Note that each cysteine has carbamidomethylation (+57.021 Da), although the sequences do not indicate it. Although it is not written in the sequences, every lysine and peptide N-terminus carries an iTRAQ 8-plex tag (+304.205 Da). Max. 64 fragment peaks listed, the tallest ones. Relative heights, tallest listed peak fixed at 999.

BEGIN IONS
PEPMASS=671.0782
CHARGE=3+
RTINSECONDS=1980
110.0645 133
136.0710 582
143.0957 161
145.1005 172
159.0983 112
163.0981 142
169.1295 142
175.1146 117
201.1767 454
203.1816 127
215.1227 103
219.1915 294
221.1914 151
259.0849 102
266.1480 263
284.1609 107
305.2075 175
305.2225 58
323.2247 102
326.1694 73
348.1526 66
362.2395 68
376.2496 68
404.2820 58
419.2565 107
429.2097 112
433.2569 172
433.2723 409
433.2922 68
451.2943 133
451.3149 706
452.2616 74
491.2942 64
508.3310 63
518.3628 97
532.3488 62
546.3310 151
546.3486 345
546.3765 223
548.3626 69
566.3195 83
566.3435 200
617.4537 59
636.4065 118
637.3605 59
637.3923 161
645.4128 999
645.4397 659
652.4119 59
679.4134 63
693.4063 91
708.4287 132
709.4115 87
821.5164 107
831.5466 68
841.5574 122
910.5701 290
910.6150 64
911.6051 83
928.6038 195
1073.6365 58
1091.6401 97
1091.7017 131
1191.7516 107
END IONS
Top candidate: QLVPVSYVLAADK
Reliability: 99%
Close rivals: n/a
Precursor mass error: +7.6 ppm | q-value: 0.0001
Annotation: 645.4128 = b3 | 451.3149 = y1 | 433.2723 = b1 | 546.3486 = b2 | 910.5701 = b6-H2O | 266.1480 = int. PVS-H2O | 566.3435 = y2 | 637.3923 = y3 | 708.4287 = y4 | 841.5574 = b5 | 284.1609 = int. PVS | 821.5164 = y5 | 518.3628 = a2 | 1091.6401 = b7 | 1073.6365 = b7-H2O

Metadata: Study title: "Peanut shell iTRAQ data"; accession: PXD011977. The sample analysed here came from Arachis hypogaea. Digestion of the proteins employed trypsin. Tandem mass spectra were obtained on TripleTOF 5600.